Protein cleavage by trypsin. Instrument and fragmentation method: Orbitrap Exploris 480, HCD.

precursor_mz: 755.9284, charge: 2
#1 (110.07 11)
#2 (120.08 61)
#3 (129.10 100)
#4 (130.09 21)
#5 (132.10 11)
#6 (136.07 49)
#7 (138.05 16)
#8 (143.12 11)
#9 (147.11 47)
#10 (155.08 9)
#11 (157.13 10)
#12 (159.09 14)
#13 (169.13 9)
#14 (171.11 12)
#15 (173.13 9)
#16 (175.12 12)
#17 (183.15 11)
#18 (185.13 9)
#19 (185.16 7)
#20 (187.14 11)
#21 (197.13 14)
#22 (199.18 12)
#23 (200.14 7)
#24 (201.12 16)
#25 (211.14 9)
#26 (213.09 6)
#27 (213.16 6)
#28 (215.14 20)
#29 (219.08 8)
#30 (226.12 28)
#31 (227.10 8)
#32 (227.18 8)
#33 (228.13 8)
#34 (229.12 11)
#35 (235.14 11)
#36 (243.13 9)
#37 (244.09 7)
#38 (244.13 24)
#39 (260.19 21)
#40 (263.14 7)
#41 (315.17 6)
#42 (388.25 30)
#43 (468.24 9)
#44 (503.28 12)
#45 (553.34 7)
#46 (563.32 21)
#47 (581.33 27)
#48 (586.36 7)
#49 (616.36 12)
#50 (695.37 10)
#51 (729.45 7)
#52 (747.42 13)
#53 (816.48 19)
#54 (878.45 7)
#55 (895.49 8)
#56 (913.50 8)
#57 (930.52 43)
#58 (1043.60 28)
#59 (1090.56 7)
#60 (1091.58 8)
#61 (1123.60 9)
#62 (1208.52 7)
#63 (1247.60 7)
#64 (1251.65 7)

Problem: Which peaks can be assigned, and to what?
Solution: 147.11 = y1; 260.19 = y2; 388.25 = y4; 503.28 = y5; 616.36 = y6; 729.45 = y7; 816.48 = y8; 930.52 = y9; 1043.60 = y10; 468.24 = b4; 581.33 = b5; 695.37 = b6; 895.49 = b8; 1123.60 = b10; 1251.65 = b12; 129.10 = y1-H2O; 130.09 = y1-NH3; 913.50 = y9-NH3; 563.32 = b5-H2O; 197.13 = a2; 747.42 = prec-NH3++; 244.09 = DGA internal; 315.17 = LNS internal

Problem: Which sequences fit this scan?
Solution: [-17.0265]-QLDKLNSLLDGALK
Confidence: 99%